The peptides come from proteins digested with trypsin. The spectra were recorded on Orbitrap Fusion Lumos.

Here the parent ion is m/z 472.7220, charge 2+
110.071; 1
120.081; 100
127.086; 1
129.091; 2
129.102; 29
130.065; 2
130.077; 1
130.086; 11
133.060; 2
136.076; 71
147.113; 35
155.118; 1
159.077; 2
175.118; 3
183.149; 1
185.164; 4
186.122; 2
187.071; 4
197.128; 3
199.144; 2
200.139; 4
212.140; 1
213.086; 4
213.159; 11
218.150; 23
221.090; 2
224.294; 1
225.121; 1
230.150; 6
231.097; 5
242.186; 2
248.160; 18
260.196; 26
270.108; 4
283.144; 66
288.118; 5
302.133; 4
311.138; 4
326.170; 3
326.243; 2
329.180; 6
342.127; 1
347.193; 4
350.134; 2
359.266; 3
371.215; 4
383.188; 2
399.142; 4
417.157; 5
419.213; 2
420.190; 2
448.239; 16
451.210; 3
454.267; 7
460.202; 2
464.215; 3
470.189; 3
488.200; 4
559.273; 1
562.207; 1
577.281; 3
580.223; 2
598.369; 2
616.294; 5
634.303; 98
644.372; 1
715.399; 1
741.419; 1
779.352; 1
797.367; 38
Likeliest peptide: FYGETEAK
Probability: 0.99
Chemical formula: C43H61N9O15
Calculated mass: 943.4287 Da
Bond coverage: 7 of 7
Residues whose order the peaks leave open: none
Fragment assignments: 147.11 (y1), 218.15 (y2), 347.19 (y3), 448.24 (y4), 577.28 (y5), 634.30 (y6), 797.37 (y7), 311.14 (b2), 129.10 (y1-18), 130.09 (y1-17), 200.14 (y2-18), 329.18 (y3-18), 559.27 (y5-18), 616.29 (y6-18), 779.35 (y7-18), 283.14 (a2), 159.08 (GE-28 internal), 187.07 (GE internal), 213.09 (ET-18 internal), 221.09 (YG internal), 231.10 (ET internal), 270.11 (GET-18 internal), 288.12 (GET internal), 302.13 (TEA internal), 350.13 (YGE internal), 120.08 (immonium F), 136.08 (immonium Y)